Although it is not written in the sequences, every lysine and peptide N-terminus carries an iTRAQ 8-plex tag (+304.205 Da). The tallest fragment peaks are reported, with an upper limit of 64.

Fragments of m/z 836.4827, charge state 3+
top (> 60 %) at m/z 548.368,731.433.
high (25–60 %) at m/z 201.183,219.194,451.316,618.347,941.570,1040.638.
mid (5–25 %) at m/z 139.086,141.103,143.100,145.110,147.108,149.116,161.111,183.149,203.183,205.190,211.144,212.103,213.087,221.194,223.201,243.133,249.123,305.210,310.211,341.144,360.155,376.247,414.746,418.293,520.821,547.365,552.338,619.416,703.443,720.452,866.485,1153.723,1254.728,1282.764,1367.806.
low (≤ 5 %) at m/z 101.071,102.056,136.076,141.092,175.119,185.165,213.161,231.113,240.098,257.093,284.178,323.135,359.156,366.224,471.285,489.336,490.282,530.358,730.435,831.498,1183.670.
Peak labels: 451.316 y1 +K | 548.368 y2 +P | 310.211 y3^2 +A | 720.452 y4 +T | 376.247 b1 +A | 618.347 b3 +NQ | 731.433 b4 +L | 941.570 b6 +PL | 1040.638 b7 +V | 1153.723 b8 +I | 1282.764 b9 +E | 530.358 y2-H2O | 703.443 a4 | 183.149 int LP-CO | 185.165 int LV-CO | 211.144 int LP | 213.161 int LV | 231.113 int FT-H2O | 243.133 int IE | 249.123 int FT | 341.144 int TEQ-H2O | 359.156 int TEQ | 552.338 int PLVIE | 101.071 Imm-Q | 102.056 Imm-E | 305.210 cleaved tag
Ranked matches:
1) ANQLPLVIEFTEQTAPK (secure, 99%)
PTMs: only the fixed ones
Calculated monoisotopic mass: 2506.4256 Da
Explained intensity: 57%
Bonds covered: 11 of 16
Measured neutral mass: 2506.426 Da
Stretches of unproven order: N2-Q3, P5-L6, F10-Q13

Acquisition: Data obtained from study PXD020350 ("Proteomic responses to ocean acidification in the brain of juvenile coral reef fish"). Taxon: Acanthochromis polyacanthus. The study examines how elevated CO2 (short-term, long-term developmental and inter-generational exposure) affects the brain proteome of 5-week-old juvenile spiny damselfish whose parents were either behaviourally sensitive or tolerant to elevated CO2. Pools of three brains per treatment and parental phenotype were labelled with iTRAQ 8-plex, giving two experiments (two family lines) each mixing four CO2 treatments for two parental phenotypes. Recorded for this sample: material: whole brain; time: juvenile, 5 weeks old; extract: protein, tryptic peptides, SCX fractionated; mixed channels: control and elevated CO2 (short-term, long-term, inter-generational) for sensitive and tolerant parental phenotypes. Enzyme used for proteolysis: trypsin. Which instrument? Q Exactive HF.